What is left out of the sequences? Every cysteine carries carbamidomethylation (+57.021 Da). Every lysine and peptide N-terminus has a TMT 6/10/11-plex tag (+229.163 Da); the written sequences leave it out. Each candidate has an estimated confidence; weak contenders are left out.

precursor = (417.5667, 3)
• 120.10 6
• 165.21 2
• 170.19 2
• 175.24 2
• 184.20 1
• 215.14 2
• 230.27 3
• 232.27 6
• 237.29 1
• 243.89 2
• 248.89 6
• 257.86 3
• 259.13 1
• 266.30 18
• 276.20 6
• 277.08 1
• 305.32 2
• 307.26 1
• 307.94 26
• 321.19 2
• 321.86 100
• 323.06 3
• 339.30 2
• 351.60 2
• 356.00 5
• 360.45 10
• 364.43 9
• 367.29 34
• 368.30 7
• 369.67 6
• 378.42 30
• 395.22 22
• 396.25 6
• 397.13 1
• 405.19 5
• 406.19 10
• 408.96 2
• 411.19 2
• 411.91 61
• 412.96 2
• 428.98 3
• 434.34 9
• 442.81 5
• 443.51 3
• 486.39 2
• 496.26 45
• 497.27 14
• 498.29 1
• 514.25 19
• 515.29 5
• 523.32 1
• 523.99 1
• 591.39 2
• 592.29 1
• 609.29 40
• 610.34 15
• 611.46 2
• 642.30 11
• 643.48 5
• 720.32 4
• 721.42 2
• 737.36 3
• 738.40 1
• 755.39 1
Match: HFQLTYGR (confident)
Modified residues: only the fixed ones; Monoisotopic mass: 1249.6770 Da; Explained intensity: 75%; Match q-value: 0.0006; Protein: Oligoendopeptidase f (PAPYR_5209, A0ABQ8UMJ6); Organism: Paratrimastix pyriformis; Observed mass: 1249.678 Da
Assignments:
120.10  Imm-F
175.24  y1
232.27  y2
305.32  y5^2
321.86  b3^2
339.30  a1
360.45  y6-H2O^2
367.29  b1
368.30  b1 iso1
378.42  b4^2
395.22  y3
396.25  y3 iso1
411.91  precursor-H2O^3
428.98  b5^2
442.81  y7^2
496.26  y4
497.27  y4 iso1
514.25  b2
515.29  b2 iso1
609.29  y5
610.34  y5 iso1
642.30  b3
643.48  b3 iso1
737.36  y6

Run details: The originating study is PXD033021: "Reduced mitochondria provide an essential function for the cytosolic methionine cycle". organism=Paratrimastix pyriformis. Sample details: material: cells; tmt channels: differential centrifugation subcellular fractions (LOPIT). Digestion was done with trypsin. Tandem mass spectra were obtained on Orbitrap Fusion by means of CID fragmentation. The fragment scans are low resolution (about ±0.5 m/z).